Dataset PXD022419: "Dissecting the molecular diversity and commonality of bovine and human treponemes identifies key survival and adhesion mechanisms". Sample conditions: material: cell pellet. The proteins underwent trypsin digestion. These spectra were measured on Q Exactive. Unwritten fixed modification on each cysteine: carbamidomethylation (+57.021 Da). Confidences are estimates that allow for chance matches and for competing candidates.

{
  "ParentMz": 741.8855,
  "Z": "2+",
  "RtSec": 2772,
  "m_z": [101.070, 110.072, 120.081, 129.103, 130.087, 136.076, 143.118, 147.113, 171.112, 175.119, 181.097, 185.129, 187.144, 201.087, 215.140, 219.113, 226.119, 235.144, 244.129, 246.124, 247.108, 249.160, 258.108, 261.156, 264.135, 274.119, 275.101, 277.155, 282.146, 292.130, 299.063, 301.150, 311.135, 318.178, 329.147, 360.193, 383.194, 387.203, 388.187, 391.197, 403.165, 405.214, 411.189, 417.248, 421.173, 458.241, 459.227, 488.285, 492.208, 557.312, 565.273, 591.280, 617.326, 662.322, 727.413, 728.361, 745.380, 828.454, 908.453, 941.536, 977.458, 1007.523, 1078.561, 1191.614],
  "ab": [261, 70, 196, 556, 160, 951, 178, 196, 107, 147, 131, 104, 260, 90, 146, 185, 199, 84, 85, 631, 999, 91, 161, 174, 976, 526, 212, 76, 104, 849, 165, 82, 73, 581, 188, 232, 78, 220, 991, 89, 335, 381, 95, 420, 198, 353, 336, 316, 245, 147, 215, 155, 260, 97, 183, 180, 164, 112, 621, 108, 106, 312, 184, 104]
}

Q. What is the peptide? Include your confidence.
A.
#1 QYLAVYQEAVGNK - 0.99

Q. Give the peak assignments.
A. [(147.113, "y(1)"), (261.156, "y(2)"), (318.178, "y(3)"), (417.248, "y(4)"), (488.285, "y(5)"), (617.326, "y(6)"), (745.380, "y(7)"), (908.453, "y(8)"), (1007.523, "y(9)"), (1078.561, "y(10)"), (292.130, "b(2)"), (405.214, "b(3)"), (129.103, "y(1)-18"), (130.087, "y(1)-17"), (244.129, "y(2)-17"), (301.150, "y(3)-17"), (728.361, "y(7)-17"), (274.119, "b(2)-18"), (275.101, "b(2)-17"), (387.203, "b(3)-18"), (388.187, "b(3)-17"), (458.241, "b(4)-18"), (459.227, "b(4)-17"), (557.312, "b(5)-18"), (101.070, "a(1)"), (264.135, "a(2)"), (143.118, "AV-28 internal"), (171.112, "AV internal"), (185.129, "LA internal"), (201.087, "EA internal"), (249.160, "YL-28 internal"), (258.108, "QE internal"), (277.155, "YL internal"), (311.135, "QEA-18 internal"), (329.147, "QEA internal"), (391.197, "VYQ internal"), (403.165, "YQE-18 internal"), (421.173, "YQE internal"), (492.208, "YQEA internal"), (136.076, "imm. Y")]

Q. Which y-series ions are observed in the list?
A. y1, y2, y3, y4, y5, y6, y7, y8, y9 and y10.

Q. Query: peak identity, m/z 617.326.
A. For m/z 617.326, the assignment is y(6): the last 6 residues (EAVGNK), charge 1+.

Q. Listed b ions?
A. b2 and b3.